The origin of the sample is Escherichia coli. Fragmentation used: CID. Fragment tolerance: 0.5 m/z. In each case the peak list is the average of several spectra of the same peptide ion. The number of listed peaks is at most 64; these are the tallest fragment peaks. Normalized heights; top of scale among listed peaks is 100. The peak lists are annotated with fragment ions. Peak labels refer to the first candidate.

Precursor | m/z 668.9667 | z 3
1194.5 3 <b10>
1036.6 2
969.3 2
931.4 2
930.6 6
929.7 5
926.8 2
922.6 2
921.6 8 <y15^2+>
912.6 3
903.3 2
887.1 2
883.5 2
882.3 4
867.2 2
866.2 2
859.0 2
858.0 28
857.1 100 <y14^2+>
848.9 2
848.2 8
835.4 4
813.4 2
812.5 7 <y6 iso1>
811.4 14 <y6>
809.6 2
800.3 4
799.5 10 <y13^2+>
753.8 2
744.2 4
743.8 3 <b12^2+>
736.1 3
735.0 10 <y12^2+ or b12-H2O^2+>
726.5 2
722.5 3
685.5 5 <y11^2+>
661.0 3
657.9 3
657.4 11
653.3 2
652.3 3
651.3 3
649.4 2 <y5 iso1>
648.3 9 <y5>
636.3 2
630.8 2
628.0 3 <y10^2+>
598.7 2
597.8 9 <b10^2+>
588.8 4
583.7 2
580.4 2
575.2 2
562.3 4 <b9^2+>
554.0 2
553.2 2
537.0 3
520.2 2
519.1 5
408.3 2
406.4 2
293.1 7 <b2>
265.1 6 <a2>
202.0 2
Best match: YEDEVDRESAYEMLQK, probability 99%
Molecular formula: C85H129N21O33S
Theoretical neutral mass: 2003.8782 Da
Intensity explained: 55%
Species: Escherichia coli